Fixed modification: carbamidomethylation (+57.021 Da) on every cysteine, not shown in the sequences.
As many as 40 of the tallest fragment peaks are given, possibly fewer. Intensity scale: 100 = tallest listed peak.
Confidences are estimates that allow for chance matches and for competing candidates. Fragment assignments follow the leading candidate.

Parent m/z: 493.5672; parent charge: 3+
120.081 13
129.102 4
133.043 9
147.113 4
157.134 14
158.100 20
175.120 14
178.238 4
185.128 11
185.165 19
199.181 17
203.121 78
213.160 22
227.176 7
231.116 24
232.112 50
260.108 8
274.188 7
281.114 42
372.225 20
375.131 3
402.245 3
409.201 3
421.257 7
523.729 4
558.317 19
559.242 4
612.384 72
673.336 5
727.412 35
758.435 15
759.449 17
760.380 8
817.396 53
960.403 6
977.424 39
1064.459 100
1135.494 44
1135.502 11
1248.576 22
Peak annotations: 175.120 -> y1, 274.188 -> y2, 421.257 -> y3, 558.317 -> y4, 673.336 -> y5, 760.380 -> y6, 817.396 -> y7, 409.201 -> y7++, 977.424 -> y8, 1064.459 -> y9, 1135.494 -> y10, 1248.576 -> y11, 231.116 -> b2, 960.403 -> y8-NH3, 523.729 -> y9-H2O++, 559.242 -> y10-H2O++, 203.121 -> a2, 157.134 -> internal-LA-CO, 185.128 -> internal-LA, 185.165 -> internal-VL-CO, 213.160 -> internal-VL, 120.081 -> imm(F), 133.043 -> imm(C(cam))
Peptide: MVLASCGSDHFVR
Probability: 0.99
PTMs: only the fixed ones; Calculated monoisotopic mass: 1477.6806 Da; Precursor mass error: -0.6 ppm; Backbone bonds with an ion: 11 of 12; Protein's organism: Trichoplusia ni

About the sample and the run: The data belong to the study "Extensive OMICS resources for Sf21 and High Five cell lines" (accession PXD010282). The study covers Spodoptera frugiperda and Trichoplusia ni. Proteins were digested with trypsin. Peaks come from MaxQuant's processed lists, in which most multiply charged fragments are given as 1+.